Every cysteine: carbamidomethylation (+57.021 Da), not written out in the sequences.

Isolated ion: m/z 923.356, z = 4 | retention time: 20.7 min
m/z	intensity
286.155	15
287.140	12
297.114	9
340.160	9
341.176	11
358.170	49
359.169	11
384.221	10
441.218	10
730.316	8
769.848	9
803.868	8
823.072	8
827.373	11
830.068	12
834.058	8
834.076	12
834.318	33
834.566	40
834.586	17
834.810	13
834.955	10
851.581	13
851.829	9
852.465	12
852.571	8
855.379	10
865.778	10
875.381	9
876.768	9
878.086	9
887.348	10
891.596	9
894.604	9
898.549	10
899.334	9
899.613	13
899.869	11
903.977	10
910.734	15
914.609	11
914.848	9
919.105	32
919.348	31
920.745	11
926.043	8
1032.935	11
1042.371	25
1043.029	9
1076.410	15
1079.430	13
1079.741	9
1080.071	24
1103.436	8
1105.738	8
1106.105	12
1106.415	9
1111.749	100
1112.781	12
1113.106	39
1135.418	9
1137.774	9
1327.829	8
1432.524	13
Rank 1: AGGTAPLS[+79.9663]AQQQHECGDADCRESPENPCDCHR, 0.35; else AGGTAPLSAQQQHECGDADCRES[+79.9663]PENPCDCHR, 0.20; else other, 0.45
Fragment matches (best match):
m/z 287.140: b4
m/z 340.160: b5-H2O
m/z 358.170: b5
m/z 834.318: y20^3+
m/z 919.105: precursor-NH3^4+
m/z 1111.749: y27^3+
m/z 1135.418: y28^3+

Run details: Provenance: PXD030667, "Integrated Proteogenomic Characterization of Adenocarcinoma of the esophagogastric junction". The sample was prepared from Homo sapiens. Protein digestion was performed with trypsin. The instrument in this experiment was autoflex.